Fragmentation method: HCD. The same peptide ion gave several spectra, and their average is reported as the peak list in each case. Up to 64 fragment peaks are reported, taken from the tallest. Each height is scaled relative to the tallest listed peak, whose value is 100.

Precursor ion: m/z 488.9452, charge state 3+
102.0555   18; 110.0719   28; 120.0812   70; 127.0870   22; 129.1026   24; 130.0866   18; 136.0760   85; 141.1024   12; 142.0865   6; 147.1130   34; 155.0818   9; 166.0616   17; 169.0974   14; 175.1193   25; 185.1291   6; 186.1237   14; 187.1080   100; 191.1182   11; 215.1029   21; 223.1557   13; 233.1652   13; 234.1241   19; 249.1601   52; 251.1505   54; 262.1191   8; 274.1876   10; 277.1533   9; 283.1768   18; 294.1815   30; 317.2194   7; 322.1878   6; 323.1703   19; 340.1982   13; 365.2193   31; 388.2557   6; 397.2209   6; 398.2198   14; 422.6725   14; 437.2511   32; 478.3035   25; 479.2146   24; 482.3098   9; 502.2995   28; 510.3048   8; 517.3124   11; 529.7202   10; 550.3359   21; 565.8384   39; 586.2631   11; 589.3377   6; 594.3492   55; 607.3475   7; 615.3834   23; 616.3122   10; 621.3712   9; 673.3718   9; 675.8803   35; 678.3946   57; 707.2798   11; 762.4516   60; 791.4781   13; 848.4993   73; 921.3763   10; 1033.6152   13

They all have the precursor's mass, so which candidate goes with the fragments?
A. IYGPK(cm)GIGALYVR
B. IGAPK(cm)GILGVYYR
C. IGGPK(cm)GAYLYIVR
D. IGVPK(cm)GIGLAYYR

Best fit: A
Count the b and y ions that match: 9 for A, 1 for B, 3 for C and 1 for D.

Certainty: 0.99
Peak identities: imm Y = 136.0760; y_8 = 848.4993; y_6 = 678.3946; a_2 = 249.1601; y_3 = 437.2511; y_1 = 175.1193; y_4 = 550.3359; y_7 = 791.4781; y_2 = 274.1876; b_2 = 277.1533; y_5 = 621.3712